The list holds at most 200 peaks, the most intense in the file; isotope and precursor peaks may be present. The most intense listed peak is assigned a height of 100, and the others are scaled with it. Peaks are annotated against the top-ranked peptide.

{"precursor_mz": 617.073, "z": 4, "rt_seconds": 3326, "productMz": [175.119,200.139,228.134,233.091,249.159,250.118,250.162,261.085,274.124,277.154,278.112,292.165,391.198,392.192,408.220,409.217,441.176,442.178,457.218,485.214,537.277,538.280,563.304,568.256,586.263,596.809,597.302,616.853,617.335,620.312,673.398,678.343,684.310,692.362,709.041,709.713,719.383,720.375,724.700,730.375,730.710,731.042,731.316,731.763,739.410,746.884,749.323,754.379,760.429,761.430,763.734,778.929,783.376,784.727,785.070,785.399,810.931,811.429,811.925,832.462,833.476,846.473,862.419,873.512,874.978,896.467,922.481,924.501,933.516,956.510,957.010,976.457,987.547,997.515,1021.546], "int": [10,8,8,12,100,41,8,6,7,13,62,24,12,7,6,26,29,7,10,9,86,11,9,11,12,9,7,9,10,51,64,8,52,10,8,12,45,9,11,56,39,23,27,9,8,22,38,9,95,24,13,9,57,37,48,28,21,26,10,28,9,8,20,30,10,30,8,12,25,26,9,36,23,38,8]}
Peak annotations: 175.119: y1; 409.217: y3; 537.277: y5; 684.310: y6; 783.376: y7; 392.192: y7^2; 896.467: y8; 997.515: y9; 563.304: y10^2; 746.884: y13^2; 810.931: y14^2; 874.978: y15^2; 956.510: y16^2; 692.362: y17^3; 730.375: y18^3; 784.727: y19^3; 277.154: b2; 391.198: b3; 620.312: y6-CH4SO; 719.383: y7-CH4SO; 832.462: y8-CH4SO; 933.516: y9-CH4SO; 778.929: y14-CH4SO^2; 249.159: a2; 250.118: internal-YN-CO; 278.112: internal-YN; 292.165: internal-YK; 441.176: internal-YNY; 250.162: a2 isotope; 442.178: internal-YNY isotope; 538.280: y5 isotope; 730.710: y18^3 isotope; 731.042: y18^3 2nd isotope; 811.429: y14^2 isotope; 811.925: y14^2 2nd isotope; 957.010: y16^2 isotope
Top candidate: IYNYYKKFGYKTIVM[Oxidation]GASFR, 0.99
Modifications: oxidation on M15; Elemental formula: C118H173N27O29S; Cleavages seen: 15 of 19; From protein: Transaldolase (Taldo1, Q93092); Residues: 220-239; Taxon: Mus musculus

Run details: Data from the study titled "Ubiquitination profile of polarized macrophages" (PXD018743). Material from Mus musculus was analysed. Conditions of this sample: material: macrophages; treatment: vehicle (PBS); extract: K-ε-GG ubiquitin remnant peptide enrichment. Enzyme: trypsin. Mass spectrometer: Q Exactive. Fragmentation method: HCD.